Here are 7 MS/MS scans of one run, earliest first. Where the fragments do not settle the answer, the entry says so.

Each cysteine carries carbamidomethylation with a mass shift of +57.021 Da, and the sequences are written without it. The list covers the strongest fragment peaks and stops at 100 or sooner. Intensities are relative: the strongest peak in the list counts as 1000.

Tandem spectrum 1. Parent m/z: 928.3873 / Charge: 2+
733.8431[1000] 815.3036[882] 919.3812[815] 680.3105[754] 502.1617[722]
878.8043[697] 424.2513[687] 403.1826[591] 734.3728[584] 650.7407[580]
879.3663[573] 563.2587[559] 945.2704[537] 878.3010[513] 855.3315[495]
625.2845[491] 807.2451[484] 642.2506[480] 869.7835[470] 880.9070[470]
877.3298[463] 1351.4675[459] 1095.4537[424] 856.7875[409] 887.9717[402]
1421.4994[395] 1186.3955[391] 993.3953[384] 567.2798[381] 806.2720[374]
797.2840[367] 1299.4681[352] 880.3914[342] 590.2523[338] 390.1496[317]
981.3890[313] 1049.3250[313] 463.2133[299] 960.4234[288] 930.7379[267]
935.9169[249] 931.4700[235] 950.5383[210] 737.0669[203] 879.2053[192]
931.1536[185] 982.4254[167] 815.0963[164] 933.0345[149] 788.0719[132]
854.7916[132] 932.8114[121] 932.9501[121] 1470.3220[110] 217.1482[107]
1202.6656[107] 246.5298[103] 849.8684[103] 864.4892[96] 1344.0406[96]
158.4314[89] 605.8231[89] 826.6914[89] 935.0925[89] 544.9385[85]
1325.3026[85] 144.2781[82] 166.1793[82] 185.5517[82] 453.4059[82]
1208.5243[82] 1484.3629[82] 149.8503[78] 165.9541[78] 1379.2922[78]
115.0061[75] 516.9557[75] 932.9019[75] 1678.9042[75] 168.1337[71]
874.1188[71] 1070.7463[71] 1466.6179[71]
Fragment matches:
- y2, 390.1496
- b4-H2O, 424.2513
- y12^2+, 815.3036
- b13^2+, 855.3315
- p-H2O^2+, 919.3812
- y6-NH3, 945.2704
- y7, 1049.3250
- y8, 1186.3955
- y9, 1299.4681
- b12, 1466.6179
Peptide: LISQDIHSNTY(+79.97)NY(+79.97)K
How sure: probable
Bonds covered: 6 of 13
Observed mass: 1854.760 Da

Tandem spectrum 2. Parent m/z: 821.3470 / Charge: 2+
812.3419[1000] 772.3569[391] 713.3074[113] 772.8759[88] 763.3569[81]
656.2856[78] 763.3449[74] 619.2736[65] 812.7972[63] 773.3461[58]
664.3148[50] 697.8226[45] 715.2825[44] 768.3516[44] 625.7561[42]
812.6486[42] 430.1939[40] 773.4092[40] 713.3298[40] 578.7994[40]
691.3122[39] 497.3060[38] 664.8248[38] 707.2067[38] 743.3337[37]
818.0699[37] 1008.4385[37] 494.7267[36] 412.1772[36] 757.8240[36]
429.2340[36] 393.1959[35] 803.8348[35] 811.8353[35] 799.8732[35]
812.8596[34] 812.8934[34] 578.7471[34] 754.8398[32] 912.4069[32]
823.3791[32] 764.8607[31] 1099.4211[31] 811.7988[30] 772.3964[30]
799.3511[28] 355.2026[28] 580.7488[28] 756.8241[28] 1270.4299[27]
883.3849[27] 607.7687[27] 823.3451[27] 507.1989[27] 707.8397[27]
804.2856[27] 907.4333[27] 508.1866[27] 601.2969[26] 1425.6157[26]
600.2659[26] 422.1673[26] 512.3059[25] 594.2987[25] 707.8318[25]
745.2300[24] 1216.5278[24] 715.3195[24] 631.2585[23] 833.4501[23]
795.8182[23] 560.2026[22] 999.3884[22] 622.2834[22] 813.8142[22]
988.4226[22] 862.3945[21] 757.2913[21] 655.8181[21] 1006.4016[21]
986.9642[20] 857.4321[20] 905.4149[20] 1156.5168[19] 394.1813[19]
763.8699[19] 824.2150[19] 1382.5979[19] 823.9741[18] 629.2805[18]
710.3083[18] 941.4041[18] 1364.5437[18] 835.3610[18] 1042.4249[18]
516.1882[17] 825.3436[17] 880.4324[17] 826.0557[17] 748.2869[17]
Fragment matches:
- y9^2+, 578.7471
- y5, 619.2736
- y12-H3PO4^2+, 664.3148
- y13-H3PO4^2+, 707.8318
- y12^2+, 713.3074
- b13^2+, 748.2869
- y13^2+, 756.8241
- p-H3PO4^2+, 772.3569
- p-H2O^2+, 812.3419
- b9-NH3, 1006.4016
- y9, 1156.5168
- y12, 1425.6157
Peptide: ESPGDLTRS(+79.97)PEMDK
How sure: likely
Could also be: ESPGDLT(+79.97)RSPEMDK (unlikely)
Positional isomers that this scan does not fully resolve.
Observed mass: 1640.679 Da

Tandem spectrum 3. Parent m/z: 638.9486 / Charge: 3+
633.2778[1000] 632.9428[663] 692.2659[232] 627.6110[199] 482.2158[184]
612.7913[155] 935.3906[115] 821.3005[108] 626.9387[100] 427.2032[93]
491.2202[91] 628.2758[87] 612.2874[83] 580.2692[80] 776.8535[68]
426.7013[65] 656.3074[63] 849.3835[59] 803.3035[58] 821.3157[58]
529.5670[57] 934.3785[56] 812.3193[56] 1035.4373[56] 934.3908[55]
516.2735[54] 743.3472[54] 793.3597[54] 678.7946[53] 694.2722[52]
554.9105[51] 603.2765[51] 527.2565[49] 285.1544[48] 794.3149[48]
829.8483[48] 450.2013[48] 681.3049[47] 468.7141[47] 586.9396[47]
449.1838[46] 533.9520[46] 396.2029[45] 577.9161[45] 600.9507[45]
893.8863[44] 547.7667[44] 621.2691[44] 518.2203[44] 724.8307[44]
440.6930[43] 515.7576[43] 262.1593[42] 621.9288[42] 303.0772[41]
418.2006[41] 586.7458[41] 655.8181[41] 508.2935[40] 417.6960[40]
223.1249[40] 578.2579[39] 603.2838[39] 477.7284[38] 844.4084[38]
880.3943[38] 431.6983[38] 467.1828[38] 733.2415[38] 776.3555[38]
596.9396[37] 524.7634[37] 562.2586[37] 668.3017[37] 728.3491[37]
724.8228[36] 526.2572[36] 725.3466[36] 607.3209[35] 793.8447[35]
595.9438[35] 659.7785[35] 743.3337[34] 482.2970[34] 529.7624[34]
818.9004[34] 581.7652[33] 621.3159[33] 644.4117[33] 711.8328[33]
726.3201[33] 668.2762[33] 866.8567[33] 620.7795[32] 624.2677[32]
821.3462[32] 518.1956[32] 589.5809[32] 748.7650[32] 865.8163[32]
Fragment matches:
- b7-H2O^2+, 431.6983
- b7^2+, 440.6930
- b4-H2O, 449.1838
- b4, 467.1828
- b8-H2O^2+, 482.2158
- b8^2+, 491.2202
- y3, 518.1956
- y8^2+, 518.2203
- b9^2+, 547.7667
- b5-H2O, 562.2586
- b5, 580.2692
- y9^2+, 586.7458
- b10-H2O^2+, 603.2838
- b10^2+, 612.2874
- p-H2O^3+, 632.9428
- p-NH3^3+, 633.2778
- y10-NH3^2+, 659.7785
- y10^2+, 668.2762
- y5, 692.2659
- y11^2+, 724.8228
- b6, 743.3337
- y12^2+, 793.3597
- y6-H2O, 803.3035
- y6, 821.3005
- b7, 880.3943
- y7, 934.3908
- y8, 1035.4373
Peptide: EAEHLYHTLESSY(+79.97)QK
How sure: confident
Bonds covered: 9 of 14
Observed mass: 1913.824 Da

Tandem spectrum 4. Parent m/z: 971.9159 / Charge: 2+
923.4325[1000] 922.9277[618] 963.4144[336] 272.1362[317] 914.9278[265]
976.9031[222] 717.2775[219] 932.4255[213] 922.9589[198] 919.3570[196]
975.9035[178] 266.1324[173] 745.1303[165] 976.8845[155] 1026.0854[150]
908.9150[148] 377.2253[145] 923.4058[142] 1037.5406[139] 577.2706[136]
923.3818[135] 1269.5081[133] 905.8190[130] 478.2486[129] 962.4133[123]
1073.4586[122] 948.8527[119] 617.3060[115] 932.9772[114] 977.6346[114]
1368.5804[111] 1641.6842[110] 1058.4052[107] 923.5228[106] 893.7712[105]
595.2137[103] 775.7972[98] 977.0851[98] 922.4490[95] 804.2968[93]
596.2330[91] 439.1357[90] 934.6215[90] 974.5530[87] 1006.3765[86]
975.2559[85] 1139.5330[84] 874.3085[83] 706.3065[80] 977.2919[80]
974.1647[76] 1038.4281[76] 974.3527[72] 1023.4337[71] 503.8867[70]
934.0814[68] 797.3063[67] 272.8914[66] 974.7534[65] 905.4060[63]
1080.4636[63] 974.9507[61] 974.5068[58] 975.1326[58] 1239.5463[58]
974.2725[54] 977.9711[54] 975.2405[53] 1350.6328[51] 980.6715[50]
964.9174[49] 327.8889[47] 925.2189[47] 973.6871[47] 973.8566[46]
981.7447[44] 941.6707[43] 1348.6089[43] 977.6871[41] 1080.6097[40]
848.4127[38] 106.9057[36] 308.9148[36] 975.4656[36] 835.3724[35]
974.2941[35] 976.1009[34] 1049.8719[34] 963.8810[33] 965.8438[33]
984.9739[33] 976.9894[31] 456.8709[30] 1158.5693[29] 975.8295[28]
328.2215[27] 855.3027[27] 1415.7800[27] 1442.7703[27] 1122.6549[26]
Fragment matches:
- b2, 272.1362
- b3, 439.1357
- y4, 577.2706
- b5, 595.2137
- y5, 706.3065
- y7, 905.4060
- p-H3PO4^2+, 922.9277
- p-NH3^2+, 963.4144
- b10, 1038.4281
- b12-H3PO4, 1139.5330
- y12, 1348.6089
Peptide: RDS(+79.97)GVGSGLEAQESWER
How sure: probable
Bonds covered: 6 of 16
Observed mass: 1941.817 Da

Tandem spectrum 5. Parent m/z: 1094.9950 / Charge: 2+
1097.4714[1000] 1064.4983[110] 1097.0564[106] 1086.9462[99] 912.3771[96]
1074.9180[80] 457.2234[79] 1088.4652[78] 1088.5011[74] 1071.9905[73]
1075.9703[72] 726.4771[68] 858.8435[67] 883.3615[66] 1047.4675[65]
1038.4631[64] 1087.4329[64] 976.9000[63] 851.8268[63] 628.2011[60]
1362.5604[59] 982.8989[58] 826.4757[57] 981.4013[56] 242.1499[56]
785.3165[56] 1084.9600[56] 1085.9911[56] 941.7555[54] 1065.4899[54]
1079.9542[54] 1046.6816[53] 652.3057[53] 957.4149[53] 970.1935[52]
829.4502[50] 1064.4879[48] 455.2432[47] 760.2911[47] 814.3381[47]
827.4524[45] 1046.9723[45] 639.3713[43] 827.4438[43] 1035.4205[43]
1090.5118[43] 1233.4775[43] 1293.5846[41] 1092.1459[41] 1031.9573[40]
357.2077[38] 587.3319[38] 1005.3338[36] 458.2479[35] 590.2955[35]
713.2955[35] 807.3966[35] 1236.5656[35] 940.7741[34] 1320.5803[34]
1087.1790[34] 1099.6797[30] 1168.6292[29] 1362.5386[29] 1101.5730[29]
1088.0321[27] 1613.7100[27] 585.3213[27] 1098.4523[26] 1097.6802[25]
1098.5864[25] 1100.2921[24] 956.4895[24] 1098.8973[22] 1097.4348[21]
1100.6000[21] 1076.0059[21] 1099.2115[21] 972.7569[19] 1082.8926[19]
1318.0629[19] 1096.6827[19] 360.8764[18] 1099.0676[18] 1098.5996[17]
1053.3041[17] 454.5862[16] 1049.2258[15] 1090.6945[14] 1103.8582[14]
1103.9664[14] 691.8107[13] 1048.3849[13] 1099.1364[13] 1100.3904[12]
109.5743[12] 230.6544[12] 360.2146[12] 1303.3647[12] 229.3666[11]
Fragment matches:
- b3, 357.2077
- b5, 585.3213
- b7, 827.4524
- b8, 956.4895
- b15^2+, 957.4149
- y15^2+, 981.4013
- p-H2O^2+, 1085.9911
- y8-NH3, 1087.4329
- y9, 1233.4775
- y10, 1362.5386
Peptide: KVEEVLEEEEEEY(+79.97)VVEK
How sure: probable
Bonds covered: 6 of 16
Observed mass: 2187.975 Da

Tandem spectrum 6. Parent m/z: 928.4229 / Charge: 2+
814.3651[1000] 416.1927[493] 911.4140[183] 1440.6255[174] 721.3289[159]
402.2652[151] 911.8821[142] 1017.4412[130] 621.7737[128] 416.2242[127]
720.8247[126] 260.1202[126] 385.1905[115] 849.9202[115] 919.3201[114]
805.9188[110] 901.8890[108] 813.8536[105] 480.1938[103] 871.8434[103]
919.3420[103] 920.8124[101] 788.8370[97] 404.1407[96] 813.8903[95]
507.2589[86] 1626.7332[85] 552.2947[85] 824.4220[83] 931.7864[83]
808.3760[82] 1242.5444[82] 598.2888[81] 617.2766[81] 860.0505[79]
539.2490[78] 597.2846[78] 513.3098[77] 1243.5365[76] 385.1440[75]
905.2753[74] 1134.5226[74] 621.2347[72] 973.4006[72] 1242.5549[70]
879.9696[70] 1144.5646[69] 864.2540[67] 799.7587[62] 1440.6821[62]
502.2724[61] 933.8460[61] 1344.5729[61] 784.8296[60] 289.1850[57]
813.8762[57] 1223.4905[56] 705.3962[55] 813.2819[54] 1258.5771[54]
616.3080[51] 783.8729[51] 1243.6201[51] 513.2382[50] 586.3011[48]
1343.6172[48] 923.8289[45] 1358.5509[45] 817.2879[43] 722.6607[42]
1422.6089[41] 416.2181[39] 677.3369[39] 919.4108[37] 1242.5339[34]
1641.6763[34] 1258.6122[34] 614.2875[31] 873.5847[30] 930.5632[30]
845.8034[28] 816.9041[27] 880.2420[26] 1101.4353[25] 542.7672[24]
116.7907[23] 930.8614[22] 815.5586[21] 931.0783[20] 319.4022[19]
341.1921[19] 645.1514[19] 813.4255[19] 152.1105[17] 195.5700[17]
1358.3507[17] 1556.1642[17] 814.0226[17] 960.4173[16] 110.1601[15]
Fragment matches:
- y3, 289.1850
- y4, 402.2652
- b3, 416.1927
- b4, 513.2382
- y5-NH3, 513.3098
- b5, 614.2875
- y10^2+, 621.7737
- y12^2+, 720.8247
- y12^2+ M+1, 721.3289
- y13^2+, 813.8536
- p-H2O^2+, 919.4108
- y8, 1017.4412
- y10, 1242.5444
- y12-H2O, 1422.6089
- y12, 1440.6255
- y13, 1626.7332
Peptide: TQWPTPQEY(+79.97)DQLAAK
How sure: confident
Bonds covered: 7 of 14
Observed mass: 1854.831 Da

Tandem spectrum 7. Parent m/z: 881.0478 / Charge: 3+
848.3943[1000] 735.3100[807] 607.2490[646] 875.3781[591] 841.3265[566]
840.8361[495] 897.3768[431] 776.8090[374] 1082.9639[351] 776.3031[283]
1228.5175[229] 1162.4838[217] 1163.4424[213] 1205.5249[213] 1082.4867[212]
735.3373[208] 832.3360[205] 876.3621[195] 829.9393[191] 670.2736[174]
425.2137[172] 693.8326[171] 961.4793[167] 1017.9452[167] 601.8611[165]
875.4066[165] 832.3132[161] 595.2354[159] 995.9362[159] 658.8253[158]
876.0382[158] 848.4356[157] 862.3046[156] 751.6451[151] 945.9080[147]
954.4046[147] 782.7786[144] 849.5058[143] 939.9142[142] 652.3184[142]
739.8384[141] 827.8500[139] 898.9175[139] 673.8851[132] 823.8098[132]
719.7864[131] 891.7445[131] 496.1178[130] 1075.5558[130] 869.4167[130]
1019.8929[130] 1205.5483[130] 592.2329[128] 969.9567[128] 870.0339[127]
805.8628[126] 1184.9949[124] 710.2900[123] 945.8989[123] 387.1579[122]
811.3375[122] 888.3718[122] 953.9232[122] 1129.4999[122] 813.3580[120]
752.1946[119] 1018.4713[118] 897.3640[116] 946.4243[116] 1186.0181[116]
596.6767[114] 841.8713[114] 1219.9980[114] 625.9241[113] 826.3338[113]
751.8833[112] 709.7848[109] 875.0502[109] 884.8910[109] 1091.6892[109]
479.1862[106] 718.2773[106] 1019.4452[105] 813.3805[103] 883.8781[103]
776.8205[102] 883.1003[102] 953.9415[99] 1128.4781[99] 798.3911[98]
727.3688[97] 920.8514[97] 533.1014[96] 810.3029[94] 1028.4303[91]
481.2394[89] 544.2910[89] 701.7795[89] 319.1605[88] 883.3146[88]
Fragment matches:
- y3, 319.1605
- b4, 387.1579
- y4, 479.1862
- y8^2+, 481.2394
- internal HY(+79.97)D, 496.1178
- y5, 607.2490
- b13-H2O^2+, 709.7848
- b13-NH3^2+, 710.2900
- y6-NH3, 718.2773
- y6, 735.3100
- y13^2+, 739.8384
- b14^2+, 776.3031
- b14^2+ M+1, 776.8090
- b15-NH3^2+, 832.3132
- b15^2+, 840.8361
- y7, 848.3943
- p-H2O^3+, 875.0502
- p-NH3^3+, 875.3781
- b16-H2O^2+, 888.3718
- b16^2+, 897.3768
- b17^2+, 953.9232
- y8, 961.4793
- b18^2+, 1017.9452
- b10, 1163.4424
- y20^2+, 1184.9949
- y10, 1205.5483
- y21-NH3^2+, 1219.9980
- y21^2+, 1228.5175
Peptide: NASNPLAHY(+79.97)DTTADEILQQCDGK
How sure: probable
Bonds covered: 12 of 22
Observed mass: 2640.122 Da

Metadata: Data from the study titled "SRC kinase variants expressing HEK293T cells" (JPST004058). Organism: Homo sapiens. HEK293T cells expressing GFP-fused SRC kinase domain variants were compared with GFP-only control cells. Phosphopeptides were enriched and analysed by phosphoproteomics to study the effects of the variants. Protease: trypsin.